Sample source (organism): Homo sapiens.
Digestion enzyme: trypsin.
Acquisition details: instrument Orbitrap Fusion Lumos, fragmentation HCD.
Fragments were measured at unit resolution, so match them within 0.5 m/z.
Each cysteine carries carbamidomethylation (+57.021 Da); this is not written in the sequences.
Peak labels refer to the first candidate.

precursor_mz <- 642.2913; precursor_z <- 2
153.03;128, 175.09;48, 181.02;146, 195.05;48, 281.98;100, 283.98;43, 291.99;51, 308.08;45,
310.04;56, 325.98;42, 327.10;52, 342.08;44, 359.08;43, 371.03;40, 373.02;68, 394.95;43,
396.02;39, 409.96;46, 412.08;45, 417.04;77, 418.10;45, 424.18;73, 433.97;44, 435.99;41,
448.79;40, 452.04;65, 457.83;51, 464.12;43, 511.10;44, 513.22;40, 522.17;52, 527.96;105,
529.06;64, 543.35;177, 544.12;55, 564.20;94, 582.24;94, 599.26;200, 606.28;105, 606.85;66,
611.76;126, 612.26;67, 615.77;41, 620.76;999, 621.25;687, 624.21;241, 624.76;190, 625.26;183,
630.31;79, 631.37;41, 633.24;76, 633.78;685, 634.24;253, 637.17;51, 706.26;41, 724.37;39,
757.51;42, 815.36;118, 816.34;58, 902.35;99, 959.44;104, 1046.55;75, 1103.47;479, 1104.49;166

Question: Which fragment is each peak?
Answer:
175.09	y1+ +R
359.08	y3+ +PS
630.31	y6+ +SPS
815.36	y8+ +GQ
902.35	y9+ +S
959.44	y10+ +G
1046.55	y11+ +S
1103.47	y12+ +G
181.02	b1+ +(+43.01)-H
342.08	y3-NH3+
612.26	y6-H2O+
637.17	b7-NH3+
153.03	a1+
543.35	y5+ or y12-H2O++
633.24	parent-H2O++
634.24	parent-NH3++
631.37	y6+ isotope
816.34	y8+ isotope
1104.49	y12+ isotope

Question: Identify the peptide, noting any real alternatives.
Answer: (+43.01)-HGSGSGQSPSPSR
Match confidence: probable, 90%
Also possible: -

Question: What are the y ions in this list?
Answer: y1, y3, y6, y8, y9, y10, y11 and y12.

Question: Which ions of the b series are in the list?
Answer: b1.